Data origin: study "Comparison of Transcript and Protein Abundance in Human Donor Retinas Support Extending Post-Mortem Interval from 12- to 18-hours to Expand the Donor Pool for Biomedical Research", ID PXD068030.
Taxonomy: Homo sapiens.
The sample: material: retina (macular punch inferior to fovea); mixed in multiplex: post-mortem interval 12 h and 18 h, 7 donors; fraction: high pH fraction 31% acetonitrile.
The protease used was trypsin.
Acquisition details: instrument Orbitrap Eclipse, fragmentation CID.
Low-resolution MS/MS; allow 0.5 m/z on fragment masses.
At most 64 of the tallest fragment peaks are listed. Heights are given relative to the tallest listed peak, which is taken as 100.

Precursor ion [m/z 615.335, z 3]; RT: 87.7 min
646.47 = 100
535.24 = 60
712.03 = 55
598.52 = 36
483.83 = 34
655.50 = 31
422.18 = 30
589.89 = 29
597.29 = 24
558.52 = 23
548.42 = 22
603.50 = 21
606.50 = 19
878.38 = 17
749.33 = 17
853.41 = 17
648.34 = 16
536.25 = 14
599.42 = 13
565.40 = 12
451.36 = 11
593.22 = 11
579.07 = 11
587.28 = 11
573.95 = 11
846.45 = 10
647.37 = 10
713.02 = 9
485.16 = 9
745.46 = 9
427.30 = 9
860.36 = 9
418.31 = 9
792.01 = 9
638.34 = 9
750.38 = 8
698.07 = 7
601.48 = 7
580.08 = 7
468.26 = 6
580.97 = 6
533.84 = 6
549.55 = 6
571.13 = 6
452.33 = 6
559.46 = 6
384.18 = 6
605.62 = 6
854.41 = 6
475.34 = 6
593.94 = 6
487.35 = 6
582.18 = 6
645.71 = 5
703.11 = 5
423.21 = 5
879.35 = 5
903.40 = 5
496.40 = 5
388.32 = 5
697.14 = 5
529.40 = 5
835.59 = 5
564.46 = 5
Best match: (+304.21)-GIYSQLETLIC(+57.02)SR, 0.99
Chemical formula: C74[13C]7H135N19[15N]2O25S; Bonds covered: 9 of 12; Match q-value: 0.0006; Species: Homo sapiens; Stretches of unproven order: G1-I2, S4-Q5, S12-R13
Peak identities: [(422.18, "y3"), (535.24, "y4"), (648.34, "y5"), (749.33, "y6"), (878.38, "y7"), (496.40, "y8 2+"), (475.34, "b2"), (638.34, "b3"), (853.41, "b5"), (483.83, "b6 2+"), (548.42, "b7 2+"), (598.52, "b8 2+"), (655.50, "b9 2+"), (712.03, "b10 2+"), (792.01, "b11 2+"), (589.89, "b8-H2O 2+"), (646.47, "b9-H2O 2+"), (423.21, "y3 iso1"), (536.25, "y4 iso1"), (750.38, "y6 iso1"), (854.41, "b5 iso1"), (879.35, "y7 iso1")]